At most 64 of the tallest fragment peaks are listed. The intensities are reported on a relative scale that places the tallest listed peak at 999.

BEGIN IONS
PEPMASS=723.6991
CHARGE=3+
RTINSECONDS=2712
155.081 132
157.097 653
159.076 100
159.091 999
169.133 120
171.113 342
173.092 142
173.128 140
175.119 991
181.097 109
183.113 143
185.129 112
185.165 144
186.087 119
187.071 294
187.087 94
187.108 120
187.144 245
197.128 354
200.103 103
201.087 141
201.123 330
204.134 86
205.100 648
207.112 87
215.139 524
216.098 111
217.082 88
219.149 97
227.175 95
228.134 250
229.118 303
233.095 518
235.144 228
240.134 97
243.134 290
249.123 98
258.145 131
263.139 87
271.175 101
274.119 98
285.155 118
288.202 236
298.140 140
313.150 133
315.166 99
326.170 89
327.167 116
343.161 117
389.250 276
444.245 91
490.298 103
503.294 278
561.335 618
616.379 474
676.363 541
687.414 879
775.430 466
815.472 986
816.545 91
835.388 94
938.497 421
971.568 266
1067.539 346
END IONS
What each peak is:
- 175.119: y1
- 205.100: a2
- 233.095: b2
- 271.175: y2-NH3
- 288.202: y2
- 343.161: internal GEGV
- 389.250: y3
- 490.298: y4
- 561.335: y5
- 676.363: y6
- 775.430: y7
- 938.497: y8
- 1067.539: y9
Putative IDs:
1. TMITAEGEGVIEYVDATTIR [very high]
Modified residues: none; Monoisotopic mass: 2168.0671 Da; Intensity explained: 32%; Backbone bonds with an ion: 10 of 19; Precursor neutral mass: 2168.075 Da

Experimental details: Digestion: trypsin. Acquisition details: instrument Q Exactive, fragmentation HCD.